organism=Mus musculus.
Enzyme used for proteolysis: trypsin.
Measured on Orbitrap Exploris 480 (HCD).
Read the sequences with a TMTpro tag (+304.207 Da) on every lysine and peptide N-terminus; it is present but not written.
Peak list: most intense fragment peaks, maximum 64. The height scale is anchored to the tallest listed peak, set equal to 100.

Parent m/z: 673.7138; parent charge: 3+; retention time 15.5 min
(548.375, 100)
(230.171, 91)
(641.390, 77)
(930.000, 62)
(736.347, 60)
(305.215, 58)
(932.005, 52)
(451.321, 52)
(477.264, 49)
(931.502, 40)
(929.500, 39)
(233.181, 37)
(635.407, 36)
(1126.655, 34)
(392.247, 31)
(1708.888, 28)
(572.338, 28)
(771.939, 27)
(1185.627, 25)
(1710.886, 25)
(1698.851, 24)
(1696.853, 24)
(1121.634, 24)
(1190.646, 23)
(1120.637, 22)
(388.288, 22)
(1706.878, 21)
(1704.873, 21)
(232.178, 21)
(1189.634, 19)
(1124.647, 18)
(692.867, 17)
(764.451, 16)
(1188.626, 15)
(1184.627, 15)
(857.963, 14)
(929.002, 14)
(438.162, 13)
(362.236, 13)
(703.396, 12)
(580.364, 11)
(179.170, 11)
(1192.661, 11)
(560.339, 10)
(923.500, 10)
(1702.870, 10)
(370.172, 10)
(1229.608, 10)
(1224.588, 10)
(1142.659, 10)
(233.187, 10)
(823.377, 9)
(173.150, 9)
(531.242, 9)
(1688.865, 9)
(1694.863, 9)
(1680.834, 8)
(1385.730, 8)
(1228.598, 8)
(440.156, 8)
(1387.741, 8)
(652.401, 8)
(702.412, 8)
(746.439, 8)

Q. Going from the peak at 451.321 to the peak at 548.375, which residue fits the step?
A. The gap is 97.054, which matches proline (P), residue mass 97.053.

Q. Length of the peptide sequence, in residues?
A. Length: 11 residues.

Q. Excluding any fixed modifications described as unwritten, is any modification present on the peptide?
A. No reportable modification.

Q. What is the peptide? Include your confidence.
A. GDGSDSKESPK, secure

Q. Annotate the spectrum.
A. 451.321 -> y1 +K | 548.375 -> y2 +P | 635.407 -> y3 +S | 764.451 -> y4 +E | 771.939 -> y9²⁺ | 362.236 -> b1 +G | 477.264 -> b2 +D | 736.347 -> b5 +GSD | 823.377 -> b6 +S | 692.867 -> b8²⁺ +KE | 746.439 -> y4-H2O | 305.215 -> intact tag

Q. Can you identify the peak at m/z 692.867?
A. The peak at m/z 692.867 is assigned to b8²⁺, which represents the first 8 residues (GDGSDSKE), charge 2+.